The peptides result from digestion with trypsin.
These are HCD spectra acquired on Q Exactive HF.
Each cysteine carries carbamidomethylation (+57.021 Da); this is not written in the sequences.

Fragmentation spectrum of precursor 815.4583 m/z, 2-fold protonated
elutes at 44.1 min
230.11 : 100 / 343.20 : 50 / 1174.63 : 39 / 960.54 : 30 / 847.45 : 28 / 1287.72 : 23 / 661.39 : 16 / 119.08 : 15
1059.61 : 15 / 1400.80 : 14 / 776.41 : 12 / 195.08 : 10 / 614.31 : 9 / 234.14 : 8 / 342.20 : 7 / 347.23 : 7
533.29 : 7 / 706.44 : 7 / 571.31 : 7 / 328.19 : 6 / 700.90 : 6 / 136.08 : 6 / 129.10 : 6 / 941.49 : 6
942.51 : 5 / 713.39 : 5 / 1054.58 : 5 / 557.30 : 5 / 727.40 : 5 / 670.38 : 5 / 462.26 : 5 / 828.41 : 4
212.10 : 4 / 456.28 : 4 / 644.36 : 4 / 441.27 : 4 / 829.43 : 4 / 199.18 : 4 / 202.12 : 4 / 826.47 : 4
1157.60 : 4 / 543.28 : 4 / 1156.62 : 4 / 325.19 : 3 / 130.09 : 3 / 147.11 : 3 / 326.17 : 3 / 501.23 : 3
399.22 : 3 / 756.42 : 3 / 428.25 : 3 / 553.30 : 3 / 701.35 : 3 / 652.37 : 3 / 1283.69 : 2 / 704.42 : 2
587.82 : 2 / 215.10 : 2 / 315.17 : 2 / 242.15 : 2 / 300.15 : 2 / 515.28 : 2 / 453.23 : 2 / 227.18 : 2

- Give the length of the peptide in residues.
  It has 15 residues.

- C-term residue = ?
  K, that is, lysine.

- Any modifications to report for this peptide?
  No, there is none to report.

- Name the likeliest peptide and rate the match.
  TQLIDVIADKADLSK [0.99]

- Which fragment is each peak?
  129.10 is y1-H2O; 130.09 is y1-NH3; 147.11 is y1; 199.18 is internal LI-CO; 202.12 is a2; 212.10 is b2-H2O; 215.10 is internal DV; 227.18 is internal LI; 230.11 is b2; 234.14 is y2; 242.15 is internal QL; 300.15 is internal IAD; 315.17 is internal ADK; 325.19 is b3-H2O; 326.17 is b3-NH3; 328.19 is internal IDV; 342.20 is internal LID; 343.20 is b3; 347.23 is y3; 399.22 is internal DVIA; 428.25 is internal IADK; 441.27 is internal LIDV; 456.28 is b4; 462.26 is y4; 515.28 is y5-H2O; 533.29 is y5; 553.30 is b5-H2O; 571.31 is b5; 587.82 is y11++; 644.36 is y12++; 652.37 is b6-H2O; 661.39 is y6; 670.38 is b6; 700.90 is y13++; 756.42 is y14-NH3++; 776.41 is y7; 847.45 is y8; 960.54 is y9; 1059.61 is y10; 1156.62 is y11-H2O; 1157.60 is y11-NH3; 1174.63 is y11; 1283.69 is b12; 1287.72 is y12; 1400.80 is y13

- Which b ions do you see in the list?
  b2, b3, b4, b5, b6 and b12.

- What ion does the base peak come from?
  The peak at m/z 230.11 is the ion b2, which here means the first 2 residues (TQ), charge 1+.

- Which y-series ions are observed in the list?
  y1, y2, y3, y4, y5, y6, y7, y8, y9, y10, y11, y12 and y13.